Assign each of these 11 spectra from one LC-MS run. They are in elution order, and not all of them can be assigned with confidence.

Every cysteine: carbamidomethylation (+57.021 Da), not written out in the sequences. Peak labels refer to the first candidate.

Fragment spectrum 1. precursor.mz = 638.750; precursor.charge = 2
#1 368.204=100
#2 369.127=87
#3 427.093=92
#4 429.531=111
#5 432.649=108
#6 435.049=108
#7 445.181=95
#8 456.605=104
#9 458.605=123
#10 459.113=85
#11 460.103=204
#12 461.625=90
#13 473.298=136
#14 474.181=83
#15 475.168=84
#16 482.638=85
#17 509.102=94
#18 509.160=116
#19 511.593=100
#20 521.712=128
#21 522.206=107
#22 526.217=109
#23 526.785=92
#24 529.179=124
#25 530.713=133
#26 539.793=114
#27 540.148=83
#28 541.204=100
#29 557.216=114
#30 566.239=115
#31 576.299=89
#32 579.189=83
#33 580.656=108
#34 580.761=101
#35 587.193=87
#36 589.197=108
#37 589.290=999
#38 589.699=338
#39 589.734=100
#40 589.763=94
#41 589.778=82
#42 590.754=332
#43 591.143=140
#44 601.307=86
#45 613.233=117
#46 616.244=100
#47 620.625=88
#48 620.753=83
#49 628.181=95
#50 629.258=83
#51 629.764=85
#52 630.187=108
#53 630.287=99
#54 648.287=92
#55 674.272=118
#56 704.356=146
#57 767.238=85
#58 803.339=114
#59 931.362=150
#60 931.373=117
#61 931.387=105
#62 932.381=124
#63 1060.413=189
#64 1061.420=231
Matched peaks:
y(6)	674.27
y(8) +EQ	931.37
y(9) +E	1060.41
y(9)²⁺	530.71
b(4)	475.17
y(6)-H3PO4	576.30
y(7)-H3PO4	704.36
y(9)-H2O²⁺	521.71
p-H3PO4²⁺	589.76
y(8) M+1	932.38
y(9) M+1	1061.42
Candidate: SEEEQS[+79.9663]SSSVK
Posterior probability: 30%
Alternatives: SEEEQSSS[+79.9663]SVK 20%; SEEEQSSSS[+79.9663]VK 20%; SEEEQSS[+79.9663]SSVK 20%
The peaks do not settle the modification site.

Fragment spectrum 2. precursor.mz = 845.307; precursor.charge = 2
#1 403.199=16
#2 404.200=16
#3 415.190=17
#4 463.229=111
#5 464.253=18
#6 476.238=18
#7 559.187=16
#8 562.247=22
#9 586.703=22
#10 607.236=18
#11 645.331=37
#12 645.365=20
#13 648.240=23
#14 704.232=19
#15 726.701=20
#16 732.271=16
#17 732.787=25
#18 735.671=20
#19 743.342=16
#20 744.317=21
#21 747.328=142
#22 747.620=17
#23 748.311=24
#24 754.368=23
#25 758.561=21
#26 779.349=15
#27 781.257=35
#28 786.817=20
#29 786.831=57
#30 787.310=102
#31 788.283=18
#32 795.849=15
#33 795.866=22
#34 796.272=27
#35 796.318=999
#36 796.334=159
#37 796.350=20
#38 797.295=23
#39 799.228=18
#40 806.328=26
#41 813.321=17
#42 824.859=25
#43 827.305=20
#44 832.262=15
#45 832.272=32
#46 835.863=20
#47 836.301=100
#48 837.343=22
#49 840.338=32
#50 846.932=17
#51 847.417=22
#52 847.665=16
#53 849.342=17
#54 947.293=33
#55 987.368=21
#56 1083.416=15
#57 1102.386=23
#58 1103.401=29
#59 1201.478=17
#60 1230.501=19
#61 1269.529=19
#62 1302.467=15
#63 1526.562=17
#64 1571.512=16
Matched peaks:
y(5)	463.23
y(9)	987.37
y(10) +D	1102.39
y(13)²⁺ +Y[+79.9663]ES	781.26
b(6)	832.27
b(7) +D	947.29
y(7)-H3PO4	645.33
y(8)-H2O	840.34
y(11)-NH3²⁺	586.70
y(13)-H3PO4²⁺	732.27
p-H3PO4²⁺	796.32
p-H2O²⁺	836.30
Candidate: KY[+79.9663]ESDEDS[+79.9663]LGSSGR
Posterior probability: 50%
Alternatives: KYES[+79.9663]DEDS[+79.9663]LGSSGR 30%
The peaks do not settle the modification site.

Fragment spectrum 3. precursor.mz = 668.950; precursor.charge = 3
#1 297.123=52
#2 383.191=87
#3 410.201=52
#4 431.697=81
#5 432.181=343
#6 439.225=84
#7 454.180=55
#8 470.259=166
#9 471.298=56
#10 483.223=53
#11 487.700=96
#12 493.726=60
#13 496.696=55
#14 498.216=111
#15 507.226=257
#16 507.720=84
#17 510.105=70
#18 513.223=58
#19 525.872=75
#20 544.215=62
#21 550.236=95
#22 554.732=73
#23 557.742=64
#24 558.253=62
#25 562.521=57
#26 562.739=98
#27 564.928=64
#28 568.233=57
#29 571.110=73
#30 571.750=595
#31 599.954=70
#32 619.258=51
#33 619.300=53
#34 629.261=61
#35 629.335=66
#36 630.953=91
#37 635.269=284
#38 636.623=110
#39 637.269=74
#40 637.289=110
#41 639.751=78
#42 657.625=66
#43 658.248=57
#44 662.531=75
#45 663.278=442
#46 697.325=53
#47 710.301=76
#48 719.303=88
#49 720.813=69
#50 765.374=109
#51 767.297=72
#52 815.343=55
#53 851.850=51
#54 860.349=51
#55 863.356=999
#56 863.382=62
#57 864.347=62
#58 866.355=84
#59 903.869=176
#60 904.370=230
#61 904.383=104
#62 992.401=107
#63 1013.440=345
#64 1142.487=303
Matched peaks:
y(4)	470.26
y(5) +S[+79.9663]	637.27
y(7) +PE	863.36
y(7)²⁺	432.18
y(8) +E	992.40
y(8)²⁺	496.70
y(14)²⁺	860.35
y(15)²⁺ +S	903.87
y(16)³⁺ +P	635.27
b(4)	383.19
b(9)	1013.44
b(9)²⁺	507.23
b(10) +E	1142.49
b(10)²⁺	571.75
y(5)-H2O	619.26
y(7)-H3PO4	765.37
y(8)-H2O²⁺	487.70
y(14)-NH3²⁺	851.85
b(9)-H2O²⁺	498.22
b(10)-H2O²⁺	562.74
b(13)-H3PO4²⁺	719.30
p-NH3³⁺	663.28
y(15)²⁺ M+1	904.37
Candidate: TPSPKEEDEEPES[+79.9663]PPEK
Posterior probability: 90%
Elemental formula: C81H126N19O38P | Order taken from the database: K5-E9, P11-E12, P14-K17

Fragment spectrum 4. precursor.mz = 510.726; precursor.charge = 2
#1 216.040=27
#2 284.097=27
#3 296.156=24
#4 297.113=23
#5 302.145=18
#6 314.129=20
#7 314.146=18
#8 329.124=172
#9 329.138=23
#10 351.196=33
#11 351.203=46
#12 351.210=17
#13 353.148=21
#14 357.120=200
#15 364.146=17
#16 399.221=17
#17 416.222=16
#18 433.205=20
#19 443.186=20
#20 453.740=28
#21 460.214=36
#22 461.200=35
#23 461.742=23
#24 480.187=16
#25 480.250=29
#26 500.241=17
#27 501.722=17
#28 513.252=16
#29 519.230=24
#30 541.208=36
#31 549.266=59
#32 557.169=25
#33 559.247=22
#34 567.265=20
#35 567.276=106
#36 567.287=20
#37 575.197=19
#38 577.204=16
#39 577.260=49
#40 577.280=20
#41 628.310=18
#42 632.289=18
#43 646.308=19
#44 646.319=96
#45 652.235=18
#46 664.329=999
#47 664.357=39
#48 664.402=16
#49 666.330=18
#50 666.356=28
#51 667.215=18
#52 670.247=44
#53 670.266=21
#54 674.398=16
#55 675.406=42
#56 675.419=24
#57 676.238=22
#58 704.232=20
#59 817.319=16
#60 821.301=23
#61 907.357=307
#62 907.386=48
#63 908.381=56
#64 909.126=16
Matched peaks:
y(3) +FGK	351.20
y(4) +E	480.25
y(5) +S	567.28
y(6) +P	664.33
y(7) +Y[+79.9663]	907.36
b(2) +IY[+79.9663]	357.12
b(4) +PS	541.21
b(5) +E	670.25
b(6) +F	817.32
y(5)-H2O	549.27
y(6)-H2O	646.32
b(5)-H2O	652.24
a(2)	329.12
p-H3PO4²⁺	461.74
p-H2O²⁺	501.72
internal PSEF	461.20
imm Y(ph)	216.04
Candidate: IY[+79.9663]PSEFGK
Posterior probability: 99%
Elemental formula: C45H66N9O16P | Order taken from the database: G7-K8

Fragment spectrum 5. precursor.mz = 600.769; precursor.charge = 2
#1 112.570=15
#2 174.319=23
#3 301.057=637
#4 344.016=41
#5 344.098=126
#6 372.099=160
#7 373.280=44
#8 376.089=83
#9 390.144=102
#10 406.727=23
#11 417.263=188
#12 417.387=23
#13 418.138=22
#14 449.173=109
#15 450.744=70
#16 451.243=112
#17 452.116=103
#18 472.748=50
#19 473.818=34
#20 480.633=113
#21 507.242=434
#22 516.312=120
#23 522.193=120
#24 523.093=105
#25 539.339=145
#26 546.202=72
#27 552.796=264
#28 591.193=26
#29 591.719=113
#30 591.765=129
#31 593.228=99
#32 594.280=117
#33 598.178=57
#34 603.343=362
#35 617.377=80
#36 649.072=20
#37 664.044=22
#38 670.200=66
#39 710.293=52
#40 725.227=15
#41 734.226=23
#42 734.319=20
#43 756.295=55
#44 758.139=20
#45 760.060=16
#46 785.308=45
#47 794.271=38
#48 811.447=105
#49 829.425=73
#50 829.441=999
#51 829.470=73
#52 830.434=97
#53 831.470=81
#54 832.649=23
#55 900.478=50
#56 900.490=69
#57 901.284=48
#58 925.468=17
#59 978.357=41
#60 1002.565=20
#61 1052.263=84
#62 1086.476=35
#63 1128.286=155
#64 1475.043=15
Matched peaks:
y(4)	516.31
y(5) +S	603.34
y(7) +PE	829.44
y(8) +A	900.48
y(8)²⁺	450.74
b(2) +GY[+79.9663]	301.06
b(3) +A	372.10
a(3)	344.10
p-H2O²⁺	591.77
Candidate: GY[+79.9663]APESVLER
Posterior probability: 90%
Elemental formula: C49H78N13O20P | Order taken from the database: G1-Y2, P4-E5, V7-R10

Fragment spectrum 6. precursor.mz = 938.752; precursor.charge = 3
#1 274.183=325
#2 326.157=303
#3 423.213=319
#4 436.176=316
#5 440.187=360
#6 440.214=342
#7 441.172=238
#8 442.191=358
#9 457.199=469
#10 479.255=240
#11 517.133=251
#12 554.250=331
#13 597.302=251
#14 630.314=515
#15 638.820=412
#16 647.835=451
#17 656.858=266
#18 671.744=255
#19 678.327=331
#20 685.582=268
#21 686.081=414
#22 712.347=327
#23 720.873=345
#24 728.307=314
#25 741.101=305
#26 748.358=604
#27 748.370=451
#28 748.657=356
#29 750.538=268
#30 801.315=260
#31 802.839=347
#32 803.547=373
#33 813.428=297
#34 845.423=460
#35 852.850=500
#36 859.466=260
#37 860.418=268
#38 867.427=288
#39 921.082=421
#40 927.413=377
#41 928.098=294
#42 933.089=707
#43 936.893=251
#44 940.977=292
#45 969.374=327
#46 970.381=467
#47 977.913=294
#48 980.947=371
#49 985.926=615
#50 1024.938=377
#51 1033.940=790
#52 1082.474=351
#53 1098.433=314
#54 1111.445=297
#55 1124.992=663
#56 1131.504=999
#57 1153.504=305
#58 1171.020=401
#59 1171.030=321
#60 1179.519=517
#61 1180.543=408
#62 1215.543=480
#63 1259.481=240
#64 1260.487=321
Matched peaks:
y(2) +VR	274.18
y(7)	969.37
y(9) +YQ	1260.49
y(13)²⁺	852.85
y(15)²⁺ +PA	936.89
y(17)²⁺ +PP	1033.94
y(18)²⁺ +P	1082.47
y(20)²⁺ +PP	1179.52
b(4)	457.20
b(5) +P	554.25
b(7) +PP	748.36
b(8) +P	845.42
y(17)-H2O²⁺	1024.94
y(20)-NH3²⁺	1171.02
p-NH3³⁺	933.09
Candidate: QQEAPPPPPPATTQNYQDSY[+79.9663]SYVR
Posterior probability: 65%
Alternatives: QQEAPPPPPPATTQNYQDSYSY[+79.9663]VR 15%
The peaks do not settle the modification site.

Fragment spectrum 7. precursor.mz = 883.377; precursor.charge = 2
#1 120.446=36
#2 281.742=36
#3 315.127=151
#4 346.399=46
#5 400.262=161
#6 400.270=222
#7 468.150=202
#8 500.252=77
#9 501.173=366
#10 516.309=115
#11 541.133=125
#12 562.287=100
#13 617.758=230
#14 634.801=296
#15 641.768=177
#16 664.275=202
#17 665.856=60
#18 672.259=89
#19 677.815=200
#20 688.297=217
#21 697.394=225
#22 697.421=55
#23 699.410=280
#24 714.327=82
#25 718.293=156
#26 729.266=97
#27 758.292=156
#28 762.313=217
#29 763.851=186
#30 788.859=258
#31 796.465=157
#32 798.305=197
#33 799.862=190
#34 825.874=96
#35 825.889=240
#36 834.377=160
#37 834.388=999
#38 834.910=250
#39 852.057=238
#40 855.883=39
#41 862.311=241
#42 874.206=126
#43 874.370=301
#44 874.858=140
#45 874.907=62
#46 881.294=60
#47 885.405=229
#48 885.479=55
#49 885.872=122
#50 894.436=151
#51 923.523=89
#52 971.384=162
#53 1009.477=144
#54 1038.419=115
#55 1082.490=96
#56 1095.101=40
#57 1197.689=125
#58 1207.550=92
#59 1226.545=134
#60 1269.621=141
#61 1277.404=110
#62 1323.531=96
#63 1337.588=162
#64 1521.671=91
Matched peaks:
y(3) +PRK	400.27
y(7)	894.44
y(8) +D	1009.48
y(10) +AY[+79.9663]	1323.53
y(12)²⁺ +AE	762.31
b(8)	971.38
y(5)-H2O	664.28
y(6)-H3PO4	697.39
y(7)-H3PO4	796.47
y(9)-H2O²⁺	617.76
y(11)-H3PO4²⁺	677.82
y(11)-NH3²⁺	718.29
b(13)-H3PO4	1521.67
p-H3PO4²⁺	834.39
p-H2O²⁺	874.37
p-NH3²⁺	874.86
Candidate: EIAEAY[+79.9663]DVLS[+79.9663]DPRK
Posterior probability: 99%
Elemental formula: C70H114N18O31P2 | Order taken from the database: E1-I2, A3-E4, A5-Y6, L9-D11, P12-K14

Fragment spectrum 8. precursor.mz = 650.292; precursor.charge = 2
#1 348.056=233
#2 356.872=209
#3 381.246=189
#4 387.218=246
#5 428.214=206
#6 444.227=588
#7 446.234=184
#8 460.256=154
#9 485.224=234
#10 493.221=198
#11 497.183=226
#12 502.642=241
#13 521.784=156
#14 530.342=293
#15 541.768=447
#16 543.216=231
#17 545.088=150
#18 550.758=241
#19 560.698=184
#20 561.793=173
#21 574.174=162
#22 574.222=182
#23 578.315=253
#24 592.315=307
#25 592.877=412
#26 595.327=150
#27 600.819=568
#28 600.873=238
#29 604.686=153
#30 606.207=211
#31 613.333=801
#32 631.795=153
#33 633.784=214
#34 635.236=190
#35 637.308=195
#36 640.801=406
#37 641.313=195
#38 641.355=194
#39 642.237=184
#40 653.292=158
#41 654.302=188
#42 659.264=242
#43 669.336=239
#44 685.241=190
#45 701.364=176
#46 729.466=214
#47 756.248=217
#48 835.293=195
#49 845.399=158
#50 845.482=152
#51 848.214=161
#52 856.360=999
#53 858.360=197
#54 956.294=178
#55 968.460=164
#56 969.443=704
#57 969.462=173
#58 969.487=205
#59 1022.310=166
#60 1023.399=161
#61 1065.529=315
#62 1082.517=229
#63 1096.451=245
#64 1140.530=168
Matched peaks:
y(7)	613.33
y(8) +Y[+79.9663]	856.36
y(9) +L	969.44
y(9)²⁺	485.22
y(10) +L	1082.52
y(10)²⁺	541.77
b(4)	444.23
b(10)	1096.45
Candidate: GCLLY[+79.9663]GPPGTGK
Posterior probability: 90%
Elemental formula: C54H87N14O19PS | Order taken from the database: G1-C2, G6-T10, G11-K12

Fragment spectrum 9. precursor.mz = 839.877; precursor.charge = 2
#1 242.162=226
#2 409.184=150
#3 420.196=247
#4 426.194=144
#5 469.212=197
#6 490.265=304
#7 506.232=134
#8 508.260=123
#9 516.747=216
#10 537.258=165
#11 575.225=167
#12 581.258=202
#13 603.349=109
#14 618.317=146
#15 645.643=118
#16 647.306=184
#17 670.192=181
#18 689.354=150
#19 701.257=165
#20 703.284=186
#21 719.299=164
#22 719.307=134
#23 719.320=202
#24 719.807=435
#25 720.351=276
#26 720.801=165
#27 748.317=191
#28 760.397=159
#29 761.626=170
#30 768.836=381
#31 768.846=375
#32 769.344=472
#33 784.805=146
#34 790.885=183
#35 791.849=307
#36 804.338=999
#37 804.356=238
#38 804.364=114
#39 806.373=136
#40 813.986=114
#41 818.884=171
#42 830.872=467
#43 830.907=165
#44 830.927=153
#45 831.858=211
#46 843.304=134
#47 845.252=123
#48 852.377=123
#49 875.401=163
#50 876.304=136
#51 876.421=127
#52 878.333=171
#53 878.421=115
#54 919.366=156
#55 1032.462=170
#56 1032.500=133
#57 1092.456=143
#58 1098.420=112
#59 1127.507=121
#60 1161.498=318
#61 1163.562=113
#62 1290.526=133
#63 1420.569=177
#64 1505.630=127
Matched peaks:
y(4)	703.28
y(5) +T	804.34
y(6) +D	919.37
y(7) +I	1032.46
y(8) +E	1161.50
y(8)²⁺	581.26
y(9) +E	1290.53
y(10)²⁺ +F	719.31
y(11)²⁺ +V	768.84
y(12)²⁺ +A	804.36
b(6)	647.31
b(7) +I	760.40
b(8) +D	875.40
y(10)-NH3	1420.57
p-H3PO4²⁺	790.89
p-H2O²⁺	830.87
y(11)²⁺ M+1	769.34
Candidate: AAVFEEIDTY[+79.9663]ERR
Posterior probability: 99%
Elemental formula: C70H108N19O27P | Order taken from the database: Y10-R13

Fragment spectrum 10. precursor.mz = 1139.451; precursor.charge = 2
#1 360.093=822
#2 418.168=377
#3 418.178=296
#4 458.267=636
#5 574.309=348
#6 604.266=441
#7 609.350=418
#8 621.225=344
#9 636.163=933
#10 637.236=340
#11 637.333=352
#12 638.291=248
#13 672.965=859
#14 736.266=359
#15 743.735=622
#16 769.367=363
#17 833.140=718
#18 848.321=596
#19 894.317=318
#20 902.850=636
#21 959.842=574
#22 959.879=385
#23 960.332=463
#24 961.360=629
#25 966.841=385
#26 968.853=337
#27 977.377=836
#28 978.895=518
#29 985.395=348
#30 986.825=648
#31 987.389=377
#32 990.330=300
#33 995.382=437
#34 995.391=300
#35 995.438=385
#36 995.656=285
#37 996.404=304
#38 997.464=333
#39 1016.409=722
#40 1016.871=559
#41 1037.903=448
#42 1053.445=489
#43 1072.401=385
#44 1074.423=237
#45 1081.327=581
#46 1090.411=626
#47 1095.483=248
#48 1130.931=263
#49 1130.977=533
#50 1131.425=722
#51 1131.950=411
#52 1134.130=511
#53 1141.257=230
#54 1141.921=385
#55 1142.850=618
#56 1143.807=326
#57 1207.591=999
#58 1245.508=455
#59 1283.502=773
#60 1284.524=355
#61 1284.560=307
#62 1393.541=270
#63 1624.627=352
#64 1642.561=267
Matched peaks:
y(4)	574.31
y(8)	1072.40
y(10) +PN	1283.50
y(14)²⁺	959.84
b(5)	637.33
b(7) +DY[+79.9663]	995.39
b(7)-H2O	977.38
b(8)-H2O	1074.42
p-NH3²⁺	1130.93
Candidate: FVINYDY[+79.9663]PNSS[+79.9663]EDYVHR
Posterior probability: 65%
Alternatives: FVINYDY[+79.9663]PNS[+79.9663]SEDYVHR 15%
The peaks do not settle the modification site.

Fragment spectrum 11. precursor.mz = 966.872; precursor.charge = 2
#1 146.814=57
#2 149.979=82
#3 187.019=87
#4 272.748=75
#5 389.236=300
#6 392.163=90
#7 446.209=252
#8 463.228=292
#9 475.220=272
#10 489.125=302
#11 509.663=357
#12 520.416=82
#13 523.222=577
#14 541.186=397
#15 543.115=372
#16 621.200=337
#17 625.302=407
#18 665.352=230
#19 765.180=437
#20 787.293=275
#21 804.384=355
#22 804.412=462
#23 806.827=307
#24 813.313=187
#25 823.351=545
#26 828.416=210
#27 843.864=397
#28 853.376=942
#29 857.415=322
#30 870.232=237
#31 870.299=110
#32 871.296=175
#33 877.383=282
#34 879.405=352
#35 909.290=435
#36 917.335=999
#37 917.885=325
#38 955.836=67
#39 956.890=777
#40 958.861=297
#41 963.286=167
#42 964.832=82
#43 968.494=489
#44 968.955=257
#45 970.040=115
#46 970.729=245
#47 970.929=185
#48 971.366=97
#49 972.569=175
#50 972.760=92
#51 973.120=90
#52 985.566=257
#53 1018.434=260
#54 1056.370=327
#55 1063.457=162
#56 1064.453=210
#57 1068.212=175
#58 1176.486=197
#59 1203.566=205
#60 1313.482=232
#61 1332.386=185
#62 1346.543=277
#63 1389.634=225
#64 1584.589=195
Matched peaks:
y(6)	870.30
y(7) +W	1056.37
y(9) +EQ	1313.48
y(13)²⁺	917.34
b(7)	877.38
b(8) +W	1063.46
p-H3PO4²⁺	917.89
b(8) M+1	1064.45
Candidate: VPMYEEQWSY[+79.9663]YDDK
Posterior probability: 55%
Alternatives: VPMYEEQWSYY[+79.9663]DDK 30%
The peaks do not settle the modification site.

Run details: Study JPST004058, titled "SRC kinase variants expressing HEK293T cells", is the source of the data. The sample was taken from Homo sapiens. Recorded for this sample: strain: HEK293T; material: cell lysate; extract: TiO2 phosphopeptide enrichment. Digestion protease: trypsin.